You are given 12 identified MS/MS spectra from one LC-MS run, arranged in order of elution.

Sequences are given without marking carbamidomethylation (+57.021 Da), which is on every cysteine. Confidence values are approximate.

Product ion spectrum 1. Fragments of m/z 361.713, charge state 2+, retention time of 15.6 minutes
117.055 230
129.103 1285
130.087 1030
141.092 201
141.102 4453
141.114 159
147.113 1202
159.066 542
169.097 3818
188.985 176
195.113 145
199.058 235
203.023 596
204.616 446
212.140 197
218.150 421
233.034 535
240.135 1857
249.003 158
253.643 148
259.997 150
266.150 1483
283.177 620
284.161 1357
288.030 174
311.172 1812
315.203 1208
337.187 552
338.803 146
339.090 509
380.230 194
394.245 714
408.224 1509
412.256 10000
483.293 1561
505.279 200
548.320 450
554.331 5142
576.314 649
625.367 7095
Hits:
- PAAAPPAK [confident]
Ions assigned:
117.055 230 n/a
129.103 1285 y1-H2O
130.087 1030 y1-NH3
141.092 201 n/a
141.102 4453 a2
141.114 159 n/a
147.113 1202 y1
159.066 542 n/a
169.097 3818 b2
188.985 176 n/a
195.113 145 internal PP
199.058 235 n/a
203.023 596 n/a
204.616 446 n/a
212.140 197 a3
218.150 421 y2
233.034 535 n/a
240.135 1857 b3
249.003 158 n/a
253.643 148 n/a
259.997 150 n/a
266.150 1483 internal APP
283.177 620 a4
284.161 1357 n/a
288.030 174 n/a
311.172 1812 b4
315.203 1208 y3
337.187 552 internal AAPP
338.803 146 n/a
339.090 509 n/a
380.230 194 a5
394.245 714 y4-H2O
408.224 1509 b5
412.256 10000 y4
483.293 1561 y5
505.279 200 b6
548.320 450 a7
554.331 5142 y6
576.314 649 b7
625.367 7095 y7

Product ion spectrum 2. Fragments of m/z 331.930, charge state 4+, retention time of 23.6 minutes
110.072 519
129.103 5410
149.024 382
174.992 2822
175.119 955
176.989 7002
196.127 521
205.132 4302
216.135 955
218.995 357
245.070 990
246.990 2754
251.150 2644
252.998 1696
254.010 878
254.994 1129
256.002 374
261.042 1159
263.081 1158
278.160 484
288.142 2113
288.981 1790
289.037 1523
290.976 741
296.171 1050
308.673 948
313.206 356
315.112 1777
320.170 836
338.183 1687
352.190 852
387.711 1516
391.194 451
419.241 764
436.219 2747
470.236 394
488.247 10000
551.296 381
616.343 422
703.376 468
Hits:
- LHSVNASKPSER [confident]
Ions assigned:
110.072 519 Imm-H
129.103 5410 n/a
149.024 382 n/a
174.992 2822 n/a
175.119 955 y1
176.989 7002 n/a
196.127 521 n/a
205.132 4302 n/a
216.135 955 n/a
218.995 357 n/a
245.070 990 n/a
246.990 2754 n/a
251.150 2644 b2
252.998 1696 n/a
254.010 878 n/a
254.994 1129 n/a
256.002 374 n/a
261.042 1159 n/a
263.081 1158 n/a
278.160 484 n/a
288.142 2113 n/a
288.981 1790 n/a
289.037 1523 n/a
290.976 741 n/a
296.171 1050 n/a
308.673 948 y5^2+
313.206 356 n/a
315.112 1777 n/a
320.170 836 b3-H2O
338.183 1687 b3
352.190 852 y6^2+
387.711 1516 y7^2+
391.194 451 y3
419.241 764 b4-H2O
436.219 2747 y8-NH3^2+
470.236 394 y4-H2O
488.247 10000 y4
551.296 381 b5
616.343 422 y5
703.376 468 y6

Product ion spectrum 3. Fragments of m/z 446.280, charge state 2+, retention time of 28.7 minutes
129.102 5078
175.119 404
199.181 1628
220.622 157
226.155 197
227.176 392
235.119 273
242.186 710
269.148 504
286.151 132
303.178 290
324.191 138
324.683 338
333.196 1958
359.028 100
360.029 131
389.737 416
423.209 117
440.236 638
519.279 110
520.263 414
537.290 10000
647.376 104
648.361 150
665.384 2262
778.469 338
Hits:
- LLKPHQR [fairly confident]
- LIKPHQR [doubtful]
Leucine and isoleucine cannot be told apart here.
Ions assigned (best match):
129.102 5078 n/a
175.119 404 y1
199.181 1628 a2
220.622 157 n/a
226.155 197 internal KP
227.176 392 b2
235.119 273 internal PH
242.186 710 internal LK
269.148 504 y4^2+
286.151 132 y2-NH3
303.178 290 y2
324.191 138 n/a
324.683 338 y5-NH3^2+
333.196 1958 y5^2+
359.028 100 n/a
360.029 131 n/a
389.737 416 y6^2+
423.209 117 y3-NH3
440.236 638 y3
519.279 110 y4-H2O
520.263 414 y4-NH3
537.290 10000 y4
647.376 104 n/a
648.361 150 y5-NH3
665.384 2262 y5
778.469 338 y6

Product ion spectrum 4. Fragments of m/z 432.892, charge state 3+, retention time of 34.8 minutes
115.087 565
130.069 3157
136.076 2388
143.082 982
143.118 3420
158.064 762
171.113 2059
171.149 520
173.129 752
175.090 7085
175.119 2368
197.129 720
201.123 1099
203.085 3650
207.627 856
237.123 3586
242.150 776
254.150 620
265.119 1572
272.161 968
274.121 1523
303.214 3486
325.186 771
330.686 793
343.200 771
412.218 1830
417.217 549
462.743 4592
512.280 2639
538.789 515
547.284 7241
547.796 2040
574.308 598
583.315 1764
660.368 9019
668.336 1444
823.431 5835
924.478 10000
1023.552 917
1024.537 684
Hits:
- MAAVTYIDEKR [confident]
Ions assigned:
115.087 565 internal AA-CO
130.069 3157 n/a
136.076 2388 Imm-Y
143.082 982 internal AA
143.118 3420 internal AV-CO
158.064 762 n/a
171.113 2059 internal AV
171.149 520 n/a
173.129 752 internal VT-CO
175.090 7085 a2
175.119 2368 y1
197.129 720 n/a
201.123 1099 internal VT
203.085 3650 b2
207.627 856 y3-H2O^2+
237.123 3586 internal TY-CO
242.150 776 internal AAV
254.150 620 internal AVT-H2O
265.119 1572 internal TY
272.161 968 internal AVT
274.121 1523 b3
303.214 3486 y2
325.186 771 n/a
330.686 793 y5^2+
343.200 771 internal AAVT
412.218 1830 y6^2+
417.217 549 n/a
462.743 4592 y7^2+
512.280 2639 y8^2+
538.789 515 y9-H2O^2+
547.284 7241 y4
547.796 2040 y9^2+
574.308 598 y10-H2O^2+
583.315 1764 y10^2+
660.368 9019 y5
668.336 1444 n/a
823.431 5835 y6
924.478 10000 y7
1023.552 917 y8
1024.537 684 n/a

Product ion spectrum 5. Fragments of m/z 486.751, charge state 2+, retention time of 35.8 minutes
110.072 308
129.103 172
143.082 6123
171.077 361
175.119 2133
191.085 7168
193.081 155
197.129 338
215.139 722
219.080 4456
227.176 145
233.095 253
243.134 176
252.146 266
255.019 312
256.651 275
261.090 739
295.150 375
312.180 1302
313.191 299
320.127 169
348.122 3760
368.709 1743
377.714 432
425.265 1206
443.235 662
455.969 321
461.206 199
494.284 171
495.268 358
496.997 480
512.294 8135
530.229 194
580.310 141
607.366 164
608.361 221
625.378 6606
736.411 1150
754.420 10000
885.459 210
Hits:
- SMEISIHR [confident]
Ions assigned:
110.072 308 Imm-H
129.103 172 n/a
143.082 6123 n/a
171.077 361 n/a
175.119 2133 y1
191.085 7168 a2
193.081 155 n/a
197.129 338 n/a
215.139 722 internal EI-CO
219.080 4456 b2
227.176 145 n/a
233.095 253 internal ME-CO
243.134 176 internal EI
252.146 266 n/a
255.019 312 n/a
256.651 275 y4^2+
261.090 739 internal ME
295.150 375 y2-NH3
312.180 1302 y2
313.191 299 y5^2+
320.127 169 a3
348.122 3760 b3
368.709 1743 y6-H2O^2+
377.714 432 y6^2+
425.265 1206 y3
443.235 662 y7^2+
455.969 321 n/a
461.206 199 b4
494.284 171 y4-H2O
495.268 358 y4-NH3
496.997 480 n/a
512.294 8135 y4
530.229 194 b5-H2O
580.310 141 n/a
607.366 164 y5-H2O
608.361 221 n/a
625.378 6606 y5
736.411 1150 y6-H2O
754.420 10000 y6
885.459 210 y7

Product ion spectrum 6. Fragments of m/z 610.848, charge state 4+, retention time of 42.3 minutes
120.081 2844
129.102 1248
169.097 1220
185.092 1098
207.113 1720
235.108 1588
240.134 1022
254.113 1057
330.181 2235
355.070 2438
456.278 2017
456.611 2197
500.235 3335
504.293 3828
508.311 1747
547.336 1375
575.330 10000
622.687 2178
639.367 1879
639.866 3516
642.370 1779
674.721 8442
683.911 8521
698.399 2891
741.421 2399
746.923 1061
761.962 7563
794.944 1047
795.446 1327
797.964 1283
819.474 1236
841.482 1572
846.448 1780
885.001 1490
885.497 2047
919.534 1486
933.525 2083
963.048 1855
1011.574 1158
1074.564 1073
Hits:
- RFSIAPSSLDPSNRKPLTVLNK [fairly confident]
Ions assigned:
120.081 2844 Imm-F
129.102 1248 y1-H2O
169.097 1220 internal AP
185.092 1098 internal PS
207.113 1720 internal FS-CO
235.108 1588 internal FS
240.134 1022 n/a
254.113 1057 n/a
330.181 2235 n/a
355.070 2438 n/a
456.278 2017 y12^3+
456.611 2197 y12^3+ 13C
500.235 3335 internal PSSLD
504.293 3828 b4
508.311 1747 n/a
547.336 1375 a5
575.330 10000 b5
622.687 2178 y17^3+
639.367 1879 n/a
639.866 3516 n/a
642.370 1779 n/a
674.721 8442 n/a
683.911 8521 y12^2+
698.399 2891 n/a
741.421 2399 y13^2+
746.923 1061 n/a
761.962 7563 n/a
794.944 1047 n/a
795.446 1327 n/a
797.964 1283 y14^2+
819.474 1236 n/a
841.482 1572 y15^2+
846.448 1780 b8
885.001 1490 y16^2+
885.497 2047 y16^2+ 13C
919.534 1486 n/a
933.525 2083 y17^2+
963.048 1855 n/a
1011.574 1158 n/a
1074.564 1073 b10

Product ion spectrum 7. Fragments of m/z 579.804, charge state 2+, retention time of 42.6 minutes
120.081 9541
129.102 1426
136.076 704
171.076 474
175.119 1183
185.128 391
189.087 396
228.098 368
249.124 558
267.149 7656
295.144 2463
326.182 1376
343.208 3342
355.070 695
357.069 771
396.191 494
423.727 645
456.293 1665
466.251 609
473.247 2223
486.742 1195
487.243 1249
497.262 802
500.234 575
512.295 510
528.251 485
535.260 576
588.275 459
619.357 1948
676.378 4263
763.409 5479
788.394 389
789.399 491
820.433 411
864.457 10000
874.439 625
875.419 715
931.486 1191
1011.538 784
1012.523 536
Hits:
- FFTSGYIPAR [fairly confident]
Ions assigned:
120.081 9541 Imm-F
129.102 1426 n/a
136.076 704 Imm-Y
171.076 474 internal TS-H2O
175.119 1183 y1
185.128 391 n/a
189.087 396 internal TS
228.098 368 n/a
249.124 558 internal FT
267.149 7656 a2
295.144 2463 b2
326.182 1376 y3-NH3
343.208 3342 y3
355.070 695 n/a
357.069 771 n/a
396.191 494 b3
423.727 645 y8-H2O^2+
456.293 1665 y4
466.251 609 n/a
473.247 2223 n/a
486.742 1195 n/a
487.243 1249 n/a
497.262 802 y9-H2O^2+
500.234 575 n/a
512.295 510 n/a
528.251 485 n/a
535.260 576 n/a
588.275 459 n/a
619.357 1948 y5
676.378 4263 y6
763.409 5479 y7
788.394 389 n/a
789.399 491 n/a
820.433 411 n/a
864.457 10000 y8
874.439 625 n/a
875.419 715 n/a
931.486 1191 n/a
1011.538 784 n/a
1012.523 536 n/a

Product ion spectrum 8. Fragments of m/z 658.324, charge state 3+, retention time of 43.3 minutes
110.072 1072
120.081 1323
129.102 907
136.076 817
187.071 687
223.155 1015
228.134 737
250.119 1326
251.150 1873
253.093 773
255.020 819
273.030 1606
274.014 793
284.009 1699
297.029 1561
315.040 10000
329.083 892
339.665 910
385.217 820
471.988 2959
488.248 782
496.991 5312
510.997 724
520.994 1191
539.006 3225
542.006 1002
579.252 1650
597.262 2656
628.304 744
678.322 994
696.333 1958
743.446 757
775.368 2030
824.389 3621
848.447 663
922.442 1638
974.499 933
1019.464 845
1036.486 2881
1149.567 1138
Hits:
- HLSN[Deamidated]GSVQINFFQDHTK [confident]
Ions assigned:
110.072 1072 Imm-H
120.081 1323 Imm-F
129.102 907 y1-H2O
136.076 817 n/a
187.071 687 n/a
223.155 1015 a2
228.134 737 internal VQ
250.119 1326 n/a
251.150 1873 b2
253.093 773 internal DH
255.020 819 n/a
273.030 1606 n/a
274.014 793 n/a
284.009 1699 n/a
297.029 1561 n/a
315.040 10000 n/a
329.083 892 n/a
339.665 910 b7-H2O^2+
385.217 820 y3
471.988 2959 n/a
488.248 782 n/a
496.991 5312 n/a
510.997 724 n/a
520.994 1191 n/a
539.006 3225 n/a
542.006 1002 n/a
579.252 1650 b6-H2O
597.262 2656 b6
628.304 744 y5
678.322 994 b7-H2O
696.333 1958 b7
743.446 757 n/a
775.368 2030 y6
824.389 3621 b8
848.447 663 n/a
922.442 1638 y7
974.499 933 n/a
1019.464 845 y8-NH3
1036.486 2881 y8
1149.567 1138 y9

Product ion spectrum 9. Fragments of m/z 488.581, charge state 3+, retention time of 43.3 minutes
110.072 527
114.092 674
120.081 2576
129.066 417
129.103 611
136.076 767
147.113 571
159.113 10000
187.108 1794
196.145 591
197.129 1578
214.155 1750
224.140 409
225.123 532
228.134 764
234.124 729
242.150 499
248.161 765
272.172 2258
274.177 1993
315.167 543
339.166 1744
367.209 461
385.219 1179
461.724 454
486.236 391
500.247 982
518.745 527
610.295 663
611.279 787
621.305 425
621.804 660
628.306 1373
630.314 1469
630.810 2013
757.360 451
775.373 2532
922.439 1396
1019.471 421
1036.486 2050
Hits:
- SVQINFFQDHTK [confident]
Ions assigned:
110.072 527 Imm-H
114.092 674 n/a
120.081 2576 Imm-F
129.066 417 n/a
129.103 611 y1-H2O
136.076 767 n/a
147.113 571 y1
159.113 10000 a2
187.108 1794 b2
196.145 591 n/a
197.129 1578 n/a
214.155 1750 internal QI-CO
224.140 409 n/a
225.123 532 n/a
228.134 764 internal VQ
234.124 729 n/a
242.150 499 internal QI
248.161 765 y2
272.172 2258 n/a
274.177 1993 n/a
315.167 543 b3
339.166 1744 n/a
367.209 461 y3-H2O
385.219 1179 y3
461.724 454 y7^2+
486.236 391 n/a
500.247 982 y4
518.745 527 y8^2+
610.295 663 y5-H2O
611.279 787 y5-NH3
621.305 425 n/a
621.804 660 n/a
628.306 1373 y5
630.314 1469 y10-H2O^2+
630.810 2013 y10-NH3^2+
757.360 451 y6-H2O
775.373 2532 y6
922.439 1396 y7
1019.471 421 n/a
1036.486 2050 y8

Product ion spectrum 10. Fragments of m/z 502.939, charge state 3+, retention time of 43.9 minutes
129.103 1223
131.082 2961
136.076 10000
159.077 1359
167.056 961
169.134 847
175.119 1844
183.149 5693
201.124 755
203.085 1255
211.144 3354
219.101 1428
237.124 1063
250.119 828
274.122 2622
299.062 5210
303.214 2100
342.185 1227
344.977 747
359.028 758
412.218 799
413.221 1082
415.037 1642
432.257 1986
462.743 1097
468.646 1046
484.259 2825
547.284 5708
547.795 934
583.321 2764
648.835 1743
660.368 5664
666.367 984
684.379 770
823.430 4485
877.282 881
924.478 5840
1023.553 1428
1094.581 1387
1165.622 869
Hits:
- PLMAAVTYIDEKR [confident]
Ions assigned:
129.103 1223 n/a
131.082 2961 n/a
136.076 10000 Imm-Y
159.077 1359 n/a
167.056 961 n/a
169.134 847 n/a
175.119 1844 y1
183.149 5693 a2
201.124 755 internal VT
203.085 1255 internal MA
211.144 3354 b2
219.101 1428 n/a
237.124 1063 n/a
250.119 828 n/a
274.122 2622 internal MAA
299.062 5210 n/a
303.214 2100 y2
342.185 1227 b3
344.977 747 n/a
359.028 758 n/a
412.218 799 y6^2+
413.221 1082 b4
415.037 1642 n/a
432.257 1986 y3
462.743 1097 y7^2+
468.646 1046 n/a
484.259 2825 b5
547.284 5708 y4
547.795 934 y9^2+
583.321 2764 b6
648.835 1743 y11^2+
660.368 5664 y5
666.367 984 b7-H2O
684.379 770 b7
823.430 4485 y6
877.282 881 n/a
924.478 5840 y7
1023.553 1428 y8
1094.581 1387 y9
1165.622 869 y10

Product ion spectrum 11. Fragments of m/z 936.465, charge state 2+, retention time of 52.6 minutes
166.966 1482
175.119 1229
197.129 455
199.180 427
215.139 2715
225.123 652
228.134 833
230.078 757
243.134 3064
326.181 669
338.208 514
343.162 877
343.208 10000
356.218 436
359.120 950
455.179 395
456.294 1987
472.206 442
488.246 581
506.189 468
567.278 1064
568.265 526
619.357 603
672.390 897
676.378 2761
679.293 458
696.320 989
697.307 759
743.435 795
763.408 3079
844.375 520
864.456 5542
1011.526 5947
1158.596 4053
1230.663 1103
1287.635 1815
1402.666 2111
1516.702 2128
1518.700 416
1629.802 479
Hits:
- ELLNDEFFTSGYIPAR [confident]
Ions assigned:
166.966 1482 n/a
175.119 1229 y1
197.129 455 n/a
199.180 427 n/a
215.139 2715 a2
225.123 652 b2-H2O
228.134 833 internal LN
230.078 757 internal ND
243.134 3064 b2
326.181 669 y3-NH3
338.208 514 b3-H2O
343.162 877 internal LND
343.208 10000 y3
356.218 436 b3
359.120 950 internal NDE
455.179 395 n/a
456.294 1987 y4
472.206 442 internal LNDE
488.246 581 n/a
506.189 468 internal NDEF
567.278 1064 b5-H2O
568.265 526 b5-NH3
619.357 603 y5
672.390 897 n/a
676.378 2761 y6
679.293 458 n/a
696.320 989 b6-H2O
697.307 759 b6-NH3
743.435 795 n/a
763.408 3079 y7
844.375 520 b7-NH3
864.456 5542 y8
1011.526 5947 y9
1158.596 4053 y10
1230.663 1103 n/a
1287.635 1815 y11
1402.666 2111 y12
1516.702 2128 y13
1518.700 416 n/a
1629.802 479 y14

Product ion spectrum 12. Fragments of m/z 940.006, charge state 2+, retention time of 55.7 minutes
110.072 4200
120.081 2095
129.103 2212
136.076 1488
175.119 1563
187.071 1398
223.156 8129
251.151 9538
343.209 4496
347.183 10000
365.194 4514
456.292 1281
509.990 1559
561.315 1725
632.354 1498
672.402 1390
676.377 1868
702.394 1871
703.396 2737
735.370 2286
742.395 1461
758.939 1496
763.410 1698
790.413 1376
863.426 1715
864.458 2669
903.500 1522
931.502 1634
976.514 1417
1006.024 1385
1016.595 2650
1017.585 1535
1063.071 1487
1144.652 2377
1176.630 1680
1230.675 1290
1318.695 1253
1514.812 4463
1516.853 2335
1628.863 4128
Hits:
- HINPVAASLIQKMLQTD [confident]
Ions assigned:
110.072 4200 Imm-H
120.081 2095 n/a
129.103 2212 n/a
136.076 1488 n/a
175.119 1563 n/a
187.071 1398 n/a
223.156 8129 a2
251.151 9538 b2
343.209 4496 n/a
347.183 10000 b3-H2O
365.194 4514 b3
456.292 1281 n/a
509.990 1559 n/a
561.315 1725 b5
632.354 1498 b6
672.402 1390 n/a
676.377 1868 n/a
702.394 1871 b13^2+
703.396 2737 b7
735.370 2286 y6
742.395 1461 n/a
758.939 1496 b14^2+
763.410 1698 n/a
790.413 1376 b8
863.426 1715 y7
864.458 2669 n/a
903.500 1522 b9
931.502 1634 precursor-NH3^2+
976.514 1417 y8
1006.024 1385 n/a
1016.595 2650 b10
1017.585 1535 n/a
1063.071 1487 n/a
1144.652 2377 b11
1176.630 1680 y10
1230.675 1290 n/a
1318.695 1253 y12
1514.812 4463 y14
1516.853 2335 b14
1628.863 4128 y15

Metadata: The sample was prepared from Homo sapiens. Dissociation method: HCD.